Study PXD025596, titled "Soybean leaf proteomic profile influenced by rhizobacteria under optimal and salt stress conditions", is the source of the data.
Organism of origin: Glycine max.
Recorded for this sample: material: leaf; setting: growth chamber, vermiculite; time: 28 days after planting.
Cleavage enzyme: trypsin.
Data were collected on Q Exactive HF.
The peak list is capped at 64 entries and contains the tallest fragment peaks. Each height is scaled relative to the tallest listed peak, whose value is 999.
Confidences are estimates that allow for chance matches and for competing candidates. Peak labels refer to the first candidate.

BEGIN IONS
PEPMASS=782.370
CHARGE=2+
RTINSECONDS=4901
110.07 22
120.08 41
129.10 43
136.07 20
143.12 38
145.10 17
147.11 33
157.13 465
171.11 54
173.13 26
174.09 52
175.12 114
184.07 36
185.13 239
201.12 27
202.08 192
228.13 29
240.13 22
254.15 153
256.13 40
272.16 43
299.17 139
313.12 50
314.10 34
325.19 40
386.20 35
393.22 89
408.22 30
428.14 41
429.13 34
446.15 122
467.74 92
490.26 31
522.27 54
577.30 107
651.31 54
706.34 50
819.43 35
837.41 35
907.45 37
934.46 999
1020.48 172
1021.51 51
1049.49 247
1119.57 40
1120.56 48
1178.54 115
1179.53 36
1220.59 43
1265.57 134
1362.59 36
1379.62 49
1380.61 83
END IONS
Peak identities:
imm(F): 120.08
a2: 157.13
NS-CO internal: 174.09
y1: 175.12
NS-H2O internal: 184.07
b2: 185.13
NS internal: 202.08
IN internal: 228.13
b3: 299.17
b4: 386.20
y3: 393.22
NSED internal: 446.15
y8^2+: 467.74
y4: 522.27
y5: 651.31
y7: 837.41
y8: 934.46
y9: 1049.49
y10: 1178.54
y11: 1265.57
y12-NH3: 1362.59
y12: 1379.62
Matches:
- AINSEDPSVEEAFR: firm
Modified residues: none | Elemental formula: C66H102N18O26 | Monoisotopic mass: 1562.7213 Da | Source protein: FAD-binding domain-containing protein (LOC100787671, I1J9R9) | Species: Glycine max | Measured neutral mass: 1562.725 Da | Order taken from the database: A1-I2, S8-V9, A12-F13